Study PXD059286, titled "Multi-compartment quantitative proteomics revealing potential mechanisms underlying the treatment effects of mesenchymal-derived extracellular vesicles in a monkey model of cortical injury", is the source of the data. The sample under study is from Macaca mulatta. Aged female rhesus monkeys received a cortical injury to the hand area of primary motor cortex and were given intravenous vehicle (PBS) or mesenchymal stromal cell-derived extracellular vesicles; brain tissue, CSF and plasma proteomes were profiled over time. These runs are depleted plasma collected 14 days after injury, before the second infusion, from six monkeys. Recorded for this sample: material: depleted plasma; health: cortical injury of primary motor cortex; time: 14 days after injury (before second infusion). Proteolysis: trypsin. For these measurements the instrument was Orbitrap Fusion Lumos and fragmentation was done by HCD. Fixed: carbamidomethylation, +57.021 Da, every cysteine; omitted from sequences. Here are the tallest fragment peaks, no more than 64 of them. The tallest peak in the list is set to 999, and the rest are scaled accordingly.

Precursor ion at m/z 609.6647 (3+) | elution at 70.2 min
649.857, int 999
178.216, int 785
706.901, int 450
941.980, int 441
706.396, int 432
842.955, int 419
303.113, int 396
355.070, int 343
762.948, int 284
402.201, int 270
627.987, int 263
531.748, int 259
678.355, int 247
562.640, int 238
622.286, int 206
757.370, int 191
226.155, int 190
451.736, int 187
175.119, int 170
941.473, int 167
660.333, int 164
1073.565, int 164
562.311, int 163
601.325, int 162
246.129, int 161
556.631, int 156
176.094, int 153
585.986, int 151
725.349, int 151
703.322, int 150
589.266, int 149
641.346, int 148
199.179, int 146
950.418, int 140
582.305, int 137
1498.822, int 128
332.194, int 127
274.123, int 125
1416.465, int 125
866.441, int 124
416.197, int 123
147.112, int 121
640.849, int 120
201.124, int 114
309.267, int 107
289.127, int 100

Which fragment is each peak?
147.112 y_1; 332.194 y_3; 1073.565 y_9; 601.325 y_10++; 649.857 y_11++; 706.396 y_12++; 762.948 y_13++; 842.955 y_14++; 562.311 y_14+++; 585.986 y_15+++; 303.113 b_3; 416.197 b_4; 640.849 y_11-H2O++; 641.346 y_11-NH3++; 562.640 y_14+++ isotope; 706.901 y_12++ isotope

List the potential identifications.
AACLLPKLDELRDQGK (0.99)